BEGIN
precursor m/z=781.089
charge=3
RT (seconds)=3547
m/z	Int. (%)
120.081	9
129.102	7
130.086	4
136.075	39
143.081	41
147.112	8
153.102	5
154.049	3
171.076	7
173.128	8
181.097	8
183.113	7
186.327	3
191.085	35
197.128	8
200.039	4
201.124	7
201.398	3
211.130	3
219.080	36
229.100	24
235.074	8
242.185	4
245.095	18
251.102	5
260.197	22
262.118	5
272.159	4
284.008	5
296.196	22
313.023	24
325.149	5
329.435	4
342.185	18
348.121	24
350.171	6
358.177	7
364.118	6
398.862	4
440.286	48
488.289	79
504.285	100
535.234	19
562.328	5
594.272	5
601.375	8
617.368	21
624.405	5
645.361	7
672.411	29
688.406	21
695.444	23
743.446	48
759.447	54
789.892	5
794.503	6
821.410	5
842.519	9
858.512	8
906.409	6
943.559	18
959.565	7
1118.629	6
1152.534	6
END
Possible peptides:
- SMEVNFLSYVVLTVAALPM(ox)LK, 80%
- SM(ox)EVNFLSYVVLTVAALPMLK, 15%
Measured neutral mass: 2340.245 Da
Identified fragments (first sequence): 120.081 is Imm-F, 129.102 is y1-18, 130.086 is y1-17, 136.075 is Imm-Y, 147.112 is y1, 191.085 is a2, 219.080 is b2, 242.185 is y2-18, 260.197 is y2, 272.159 is internal TVA, 348.121 is b3, 350.171 is internal SYV, 358.177 is internal LPM(ox), 440.286 is y4-64, 504.285 is y4, 617.368 is y5, 624.405 is y6-64, 688.406 is y6, 695.444 is y7-64, 759.447 is y7, 858.512 is y8, 959.565 is y9, 1152.534 is b10-18

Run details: Sample source (organism): Homo sapiens. Protease: trypsin. Fragmentation mode: HCD.